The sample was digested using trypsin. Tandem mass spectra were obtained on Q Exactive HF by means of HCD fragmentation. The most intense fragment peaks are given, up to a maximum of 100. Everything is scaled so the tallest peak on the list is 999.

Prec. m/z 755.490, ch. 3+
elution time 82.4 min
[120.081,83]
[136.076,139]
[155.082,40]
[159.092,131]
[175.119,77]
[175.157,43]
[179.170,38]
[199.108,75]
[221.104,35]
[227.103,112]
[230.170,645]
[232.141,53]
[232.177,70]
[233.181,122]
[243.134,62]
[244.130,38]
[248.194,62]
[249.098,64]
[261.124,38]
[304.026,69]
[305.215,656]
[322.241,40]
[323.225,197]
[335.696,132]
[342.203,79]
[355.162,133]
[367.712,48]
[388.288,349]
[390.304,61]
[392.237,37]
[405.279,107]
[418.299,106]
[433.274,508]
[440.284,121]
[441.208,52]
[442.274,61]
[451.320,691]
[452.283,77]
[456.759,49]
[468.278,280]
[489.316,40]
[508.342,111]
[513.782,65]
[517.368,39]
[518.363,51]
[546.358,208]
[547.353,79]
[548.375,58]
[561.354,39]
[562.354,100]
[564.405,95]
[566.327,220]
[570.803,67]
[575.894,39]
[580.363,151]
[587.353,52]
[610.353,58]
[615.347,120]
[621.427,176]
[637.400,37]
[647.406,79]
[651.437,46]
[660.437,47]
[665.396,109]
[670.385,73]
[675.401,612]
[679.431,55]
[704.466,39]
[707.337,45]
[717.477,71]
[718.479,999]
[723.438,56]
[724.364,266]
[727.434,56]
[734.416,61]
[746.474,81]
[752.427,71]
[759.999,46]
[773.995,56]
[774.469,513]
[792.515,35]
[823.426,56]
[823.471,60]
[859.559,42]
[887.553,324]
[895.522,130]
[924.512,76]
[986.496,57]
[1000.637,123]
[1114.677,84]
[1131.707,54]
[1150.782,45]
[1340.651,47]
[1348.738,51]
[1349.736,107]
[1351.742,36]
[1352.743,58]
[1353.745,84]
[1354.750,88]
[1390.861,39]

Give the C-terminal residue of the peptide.
Lysine, symbol K.

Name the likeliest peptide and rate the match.
(+304.21)-QLEVILNK(+304.21)PGLK(+304.21)
Certainty: 99%

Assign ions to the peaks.
305.215 cleaved tag, 342.203 internal LEV, 405.279 a1, 433.274 b1, 451.320 y1, 518.363 a2, 546.358 b2, 564.405 y2, 575.894 y5^2+, 621.427 y3, 647.406 a3, 660.437 internal LNK(+304.21), 675.401 b3, 718.479 y4, 746.474 a4, 773.995 b8^2+, 774.469 b4, 859.559 a5, 887.553 b5, 1000.637 b6, 1114.677 b7, 1150.782 y5

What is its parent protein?
Aldo-keto reductase family 1 member D1 (Akr1d1, P31210), residues 174 to 185.

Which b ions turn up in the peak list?
b1, b2, b3, b4, b5, b6, b7 and b8.

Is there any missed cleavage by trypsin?
Missed cleavages: none.